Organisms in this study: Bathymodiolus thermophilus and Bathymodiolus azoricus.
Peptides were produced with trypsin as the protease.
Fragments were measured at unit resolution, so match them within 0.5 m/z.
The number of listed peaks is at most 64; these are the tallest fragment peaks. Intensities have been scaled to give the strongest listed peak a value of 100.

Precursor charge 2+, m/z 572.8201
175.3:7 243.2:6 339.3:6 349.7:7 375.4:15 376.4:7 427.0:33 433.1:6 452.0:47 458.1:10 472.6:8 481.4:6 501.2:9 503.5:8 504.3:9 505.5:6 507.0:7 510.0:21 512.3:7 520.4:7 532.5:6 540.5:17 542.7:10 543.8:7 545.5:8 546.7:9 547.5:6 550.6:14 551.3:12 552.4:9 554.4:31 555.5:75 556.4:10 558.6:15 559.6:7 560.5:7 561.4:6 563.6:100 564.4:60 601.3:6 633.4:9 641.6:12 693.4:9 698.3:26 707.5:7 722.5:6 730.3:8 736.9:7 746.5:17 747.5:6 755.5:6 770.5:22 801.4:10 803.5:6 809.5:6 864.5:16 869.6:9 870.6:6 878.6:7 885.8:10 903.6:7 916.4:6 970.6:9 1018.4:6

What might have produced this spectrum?
IERLEEVTR
Assignment confidence: confident
Runners-up: -

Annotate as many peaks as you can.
{"parent-H2O++": 563.6, "y7++": 452.0, "b6": 770.5, "y6": 746.5, "y3": 375.4, "b5": 641.6, "y4": 504.3, "y5": 633.4, "b7": 869.6, "b8": 970.6, "b4": 512.3, "y1": 175.3, "b2": 243.2, "y6 M+1": 747.5, "b7 M+1": 870.6}

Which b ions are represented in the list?
b2, b4, b5, b6, b7 and b8.

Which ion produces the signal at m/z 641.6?
The ion observed at m/z 641.6 is b5. It represents the first 5 residues (IERLE), charge 1+.